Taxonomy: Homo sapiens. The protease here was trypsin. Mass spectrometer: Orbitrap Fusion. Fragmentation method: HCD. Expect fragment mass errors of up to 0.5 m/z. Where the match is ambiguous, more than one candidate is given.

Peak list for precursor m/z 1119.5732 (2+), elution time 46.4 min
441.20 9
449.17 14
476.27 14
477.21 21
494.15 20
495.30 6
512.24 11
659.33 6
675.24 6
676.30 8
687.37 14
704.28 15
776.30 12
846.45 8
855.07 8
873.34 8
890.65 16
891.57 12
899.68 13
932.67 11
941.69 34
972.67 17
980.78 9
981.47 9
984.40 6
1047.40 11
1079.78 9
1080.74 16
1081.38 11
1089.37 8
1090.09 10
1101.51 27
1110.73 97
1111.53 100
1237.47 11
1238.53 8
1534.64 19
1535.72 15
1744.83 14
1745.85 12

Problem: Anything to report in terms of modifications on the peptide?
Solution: No, none to report.

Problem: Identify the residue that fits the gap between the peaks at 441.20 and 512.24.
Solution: The gap amounts to 71.04; the matching residue is alanine (A) at residue mass 71.04.

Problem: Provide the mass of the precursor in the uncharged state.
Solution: Multiplying (m/z − 1.00728) by 2 gives a neutral mass of 2237.132 Da.

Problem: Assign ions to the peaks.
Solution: y3 +YMK (441.20), y4 +A (512.24), y5 +Y (675.24), y6 +T (776.30), y10 (1237.47), y13 +PTV (1534.64), y15 +PL (1744.83), y15^2 (873.34), y16^2 +H (941.69), b4 (494.15), b6 +PL (704.28), b16^2 (899.68), b4-18 (476.27), b4-17 (477.21), b6-17 (687.37), b9-17 (984.40), b15-18^2 (855.07), a6 (676.30), precursor-18^2 (1110.73), precursor-17^2 (1111.53), b4 iso1 (495.30), y10 iso1 (1238.53), y13 iso1 (1535.72), y15 iso1 (1745.85)

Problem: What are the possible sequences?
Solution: {"QLDHPLPTVHPQVTYAYMK": "98%"}